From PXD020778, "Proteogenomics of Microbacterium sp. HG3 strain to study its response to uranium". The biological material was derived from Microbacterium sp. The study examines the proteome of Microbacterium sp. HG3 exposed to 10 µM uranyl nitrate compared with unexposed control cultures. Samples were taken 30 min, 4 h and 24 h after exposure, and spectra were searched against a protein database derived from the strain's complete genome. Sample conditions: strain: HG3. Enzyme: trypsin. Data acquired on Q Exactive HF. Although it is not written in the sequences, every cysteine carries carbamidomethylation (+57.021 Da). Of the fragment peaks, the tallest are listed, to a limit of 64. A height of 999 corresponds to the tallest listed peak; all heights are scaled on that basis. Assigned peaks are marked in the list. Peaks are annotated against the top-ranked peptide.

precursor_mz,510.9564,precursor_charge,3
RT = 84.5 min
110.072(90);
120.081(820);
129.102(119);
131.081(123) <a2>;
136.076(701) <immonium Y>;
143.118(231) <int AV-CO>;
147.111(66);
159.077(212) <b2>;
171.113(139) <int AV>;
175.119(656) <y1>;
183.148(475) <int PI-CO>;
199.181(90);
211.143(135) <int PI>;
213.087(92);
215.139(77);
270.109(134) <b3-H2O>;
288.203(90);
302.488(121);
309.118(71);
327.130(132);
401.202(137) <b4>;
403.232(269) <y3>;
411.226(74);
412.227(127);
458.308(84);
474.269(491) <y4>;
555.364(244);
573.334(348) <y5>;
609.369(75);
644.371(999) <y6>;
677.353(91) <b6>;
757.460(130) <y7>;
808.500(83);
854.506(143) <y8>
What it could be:
  ASELIYPIAVAVER [99%]
Mods: none; Calculated monoisotopic mass: 1529.8453 Da; Explained intensity: 69%; Cleavages seen: 9 of 13; Order taken from the database: A1-S2, E3-L4, I5-Y6, V12-E13